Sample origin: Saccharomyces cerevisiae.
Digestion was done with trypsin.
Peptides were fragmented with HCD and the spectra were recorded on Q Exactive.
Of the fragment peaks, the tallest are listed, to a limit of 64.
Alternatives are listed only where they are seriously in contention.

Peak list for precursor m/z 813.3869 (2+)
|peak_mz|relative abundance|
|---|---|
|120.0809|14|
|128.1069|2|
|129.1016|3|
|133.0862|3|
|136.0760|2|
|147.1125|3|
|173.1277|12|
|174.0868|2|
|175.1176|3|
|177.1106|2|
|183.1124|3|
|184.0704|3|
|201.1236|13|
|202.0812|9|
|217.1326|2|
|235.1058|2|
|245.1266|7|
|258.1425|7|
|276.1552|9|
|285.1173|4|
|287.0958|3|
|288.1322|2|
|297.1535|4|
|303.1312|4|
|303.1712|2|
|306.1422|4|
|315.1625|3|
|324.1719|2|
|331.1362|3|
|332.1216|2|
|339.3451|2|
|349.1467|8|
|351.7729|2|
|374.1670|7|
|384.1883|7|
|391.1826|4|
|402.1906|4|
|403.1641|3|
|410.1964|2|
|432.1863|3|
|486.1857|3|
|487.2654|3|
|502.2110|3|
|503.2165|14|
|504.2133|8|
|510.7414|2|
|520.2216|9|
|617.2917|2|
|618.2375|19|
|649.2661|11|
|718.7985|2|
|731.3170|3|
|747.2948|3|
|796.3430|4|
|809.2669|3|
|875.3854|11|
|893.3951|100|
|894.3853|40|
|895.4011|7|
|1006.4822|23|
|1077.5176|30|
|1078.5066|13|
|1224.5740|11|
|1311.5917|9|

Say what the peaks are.
m/z 147.1125: y1
m/z 276.1552: y2
m/z 391.1826: y3
m/z 520.2216: y4
m/z 649.2661: y5
m/z 796.3430: y6
m/z 893.3951: y7
m/z 1006.4822: y8
m/z 1077.5176: y9
m/z 1224.5740: y10
m/z 1311.5917: y11
m/z 201.1236: b2
m/z 315.1625: b3
m/z 402.1906: b4
m/z 129.1016: y1-H2O
m/z 258.1425: y2-H2O
m/z 502.2110: y4-H2O
m/z 875.3854: y7-H2O
m/z 183.1124: b2-H2O
m/z 297.1535: b3-H2O
m/z 384.1883: b4-H2O
m/z 173.1277: a2
m/z 174.0868: NS-CO internal
m/z 184.0704: NS-H2O internal
m/z 202.0812: NS internal
m/z 217.1326: PF-CO internal
m/z 235.1058: SF internal
m/z 245.1266: PF internal
m/z 285.1173: TNS-H2O internal
m/z 288.1322: SFA-H2O internal
m/z 303.1312: TNS internal
m/z 306.1422: SFA internal
m/z 503.2165: PFEE internal
m/z 618.2375: PFEED internal
m/z 120.0809: Imm-F

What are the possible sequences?
VTNSFALPFEEDEK (99%)